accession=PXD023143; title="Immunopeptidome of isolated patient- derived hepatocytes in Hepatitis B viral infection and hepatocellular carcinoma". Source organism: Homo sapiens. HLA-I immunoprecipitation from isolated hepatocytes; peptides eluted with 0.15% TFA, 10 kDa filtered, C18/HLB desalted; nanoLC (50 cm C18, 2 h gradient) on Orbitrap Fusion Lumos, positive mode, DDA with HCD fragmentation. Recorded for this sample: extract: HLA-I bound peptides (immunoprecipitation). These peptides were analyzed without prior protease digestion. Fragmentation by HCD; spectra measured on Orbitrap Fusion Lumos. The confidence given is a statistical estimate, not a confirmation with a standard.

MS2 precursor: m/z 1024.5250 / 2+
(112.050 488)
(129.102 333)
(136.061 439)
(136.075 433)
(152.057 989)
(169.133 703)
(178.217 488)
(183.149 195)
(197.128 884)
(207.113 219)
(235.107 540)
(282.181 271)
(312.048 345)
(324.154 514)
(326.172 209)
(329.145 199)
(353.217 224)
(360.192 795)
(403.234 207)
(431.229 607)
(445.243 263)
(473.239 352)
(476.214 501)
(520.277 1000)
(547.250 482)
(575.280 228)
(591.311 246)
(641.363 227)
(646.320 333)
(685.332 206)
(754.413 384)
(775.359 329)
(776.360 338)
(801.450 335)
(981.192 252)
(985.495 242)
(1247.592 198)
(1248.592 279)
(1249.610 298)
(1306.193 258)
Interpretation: AFADAAVEPIDFPIAPVYAA
Confidence: good
Mods: none | Molecular formula: C98H142N20O28 | Calculated mass: 2047.0302 Da | Error: +2.5 ppm | Explained intensity: 48% | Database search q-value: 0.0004 | Taxon: Homo sapiens
Peak identities: 324.154 is y3, 520.277 is y5, 591.311 is y6, 801.450 is y8, 476.214 is b5, 547.250 is b6, 646.320 is b7, 775.359 is b8, 985.495 is b10, 1247.592 is b12, 282.181 is PIA internal, 326.172 is VEP internal, 329.145 is ADAA internal, 360.192 is PVY internal, 431.229 is APVY internal, 473.239 is PIDF internal, 641.363 is PIAPVY internal, 136.075 is imm Y, 1248.592 is b12 iso1